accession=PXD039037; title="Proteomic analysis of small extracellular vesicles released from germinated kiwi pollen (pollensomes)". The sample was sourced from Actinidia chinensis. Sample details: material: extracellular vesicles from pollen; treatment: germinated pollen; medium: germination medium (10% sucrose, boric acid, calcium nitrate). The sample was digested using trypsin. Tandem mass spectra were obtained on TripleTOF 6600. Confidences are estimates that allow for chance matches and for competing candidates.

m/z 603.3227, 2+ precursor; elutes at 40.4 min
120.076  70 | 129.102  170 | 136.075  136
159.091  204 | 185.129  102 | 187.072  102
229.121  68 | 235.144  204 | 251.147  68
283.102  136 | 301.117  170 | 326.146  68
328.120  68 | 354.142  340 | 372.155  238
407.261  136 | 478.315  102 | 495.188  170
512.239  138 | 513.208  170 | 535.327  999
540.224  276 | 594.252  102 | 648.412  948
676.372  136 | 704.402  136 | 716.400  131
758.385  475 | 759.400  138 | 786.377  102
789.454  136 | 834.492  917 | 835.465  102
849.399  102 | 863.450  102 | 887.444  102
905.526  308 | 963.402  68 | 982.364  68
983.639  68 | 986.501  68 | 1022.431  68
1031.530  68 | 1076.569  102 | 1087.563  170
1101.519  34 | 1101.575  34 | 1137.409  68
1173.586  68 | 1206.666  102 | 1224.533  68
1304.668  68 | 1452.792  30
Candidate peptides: {"EGNAWIGAFLK": "very likely, 90%"}
Mods: none
Molecular formula: C57H84N14O15
Mass error: +5.6 ppm
Backbone bonds with an ion: 6 of 10
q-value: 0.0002
Source protein: 3-hydroxyisobutyryl-CoA hydrolase (CEY00_Acc26023, A0A2R6PQD5)
Organism: Actinidia chinensis
Precursor neutral mass: 1204.631 Da
Order taken from the database: E1-G2, G7-A8, F9-K11
What each peak is: 129.102 y1-H2O, 159.091 W immonium, 187.072 b2, 283.102 b3-H2O, 301.117 b3, 354.142 b4-H2O, 372.155 b4, 407.261 y3, 535.327 y5, 540.224 b5-H2O, 648.412 y6, 834.492 y7, 905.526 y8